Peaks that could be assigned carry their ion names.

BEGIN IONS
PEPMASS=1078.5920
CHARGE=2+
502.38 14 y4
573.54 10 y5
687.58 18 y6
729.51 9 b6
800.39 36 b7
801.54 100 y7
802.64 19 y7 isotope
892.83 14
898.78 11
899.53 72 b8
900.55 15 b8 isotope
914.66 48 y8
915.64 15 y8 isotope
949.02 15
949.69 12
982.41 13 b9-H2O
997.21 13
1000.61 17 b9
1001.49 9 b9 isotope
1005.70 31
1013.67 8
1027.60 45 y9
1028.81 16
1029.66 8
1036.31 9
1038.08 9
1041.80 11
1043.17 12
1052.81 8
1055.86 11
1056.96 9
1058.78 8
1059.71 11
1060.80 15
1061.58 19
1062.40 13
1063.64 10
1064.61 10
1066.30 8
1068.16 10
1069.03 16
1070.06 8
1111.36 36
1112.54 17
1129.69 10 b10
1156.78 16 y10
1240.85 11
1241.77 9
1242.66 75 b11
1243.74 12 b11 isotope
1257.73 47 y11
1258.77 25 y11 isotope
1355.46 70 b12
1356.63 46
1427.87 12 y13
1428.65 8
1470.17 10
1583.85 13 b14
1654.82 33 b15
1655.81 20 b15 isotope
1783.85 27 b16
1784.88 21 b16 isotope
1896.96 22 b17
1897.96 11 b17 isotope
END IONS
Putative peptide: (cam)-IVENSEAVTEILNNAELLK
Confidence: fair
Next best: n/a
Measured neutral mass: 2155.169 Da

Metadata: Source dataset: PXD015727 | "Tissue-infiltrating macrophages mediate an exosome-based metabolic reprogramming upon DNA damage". The sample originates from Mus musculus. Proteins were cut into peptides with trypsin. The mass spectrometer used for acquisition was LTQ Orbitrap. Fragment masses are of low resolution, good to about 0.5 m/z.